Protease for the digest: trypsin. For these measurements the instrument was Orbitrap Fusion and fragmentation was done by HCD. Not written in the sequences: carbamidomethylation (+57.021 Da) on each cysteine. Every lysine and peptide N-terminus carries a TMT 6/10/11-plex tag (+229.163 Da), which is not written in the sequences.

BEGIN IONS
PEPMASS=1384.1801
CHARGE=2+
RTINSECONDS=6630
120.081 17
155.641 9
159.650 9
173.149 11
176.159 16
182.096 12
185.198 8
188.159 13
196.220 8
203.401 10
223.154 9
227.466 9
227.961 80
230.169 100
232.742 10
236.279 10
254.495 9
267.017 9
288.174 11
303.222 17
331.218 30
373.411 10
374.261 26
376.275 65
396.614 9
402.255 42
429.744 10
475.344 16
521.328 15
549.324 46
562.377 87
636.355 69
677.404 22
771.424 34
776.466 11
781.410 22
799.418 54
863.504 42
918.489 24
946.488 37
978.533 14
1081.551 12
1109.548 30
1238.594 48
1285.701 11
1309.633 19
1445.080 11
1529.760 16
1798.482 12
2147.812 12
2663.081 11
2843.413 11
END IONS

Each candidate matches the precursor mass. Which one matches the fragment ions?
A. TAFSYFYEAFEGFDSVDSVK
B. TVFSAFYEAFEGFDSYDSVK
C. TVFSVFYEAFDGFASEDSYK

Result: A, TAFSYFYEAFEGFDSVDSVK. Match counts for b and y ions: 17 for A, 5 for B and 2 for C.

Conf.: 99%
Peak assignments: 120.081 -> imm F; 230.169 -> tag ion; 303.222 -> a1+; 331.218 -> b1+; 374.261 -> a2+; 376.275 -> y1+; 402.255 -> b2+; 475.344 -> y2+; 521.328 -> a3+; 549.324 -> b3+; 562.377 -> y3+; 636.355 -> b4+; 677.404 -> y4+; 771.424 -> a5+; 776.466 -> y5+; 781.410 -> b5-H2O+; 799.418 -> b5+; 863.504 -> y6+; 918.489 -> a6+; 946.488 -> b6+; 978.533 -> y7+; 1081.551 -> a7+; 1109.548 -> b7+; 1238.594 -> b8+; 1309.633 -> b9+; 1529.760 -> y12+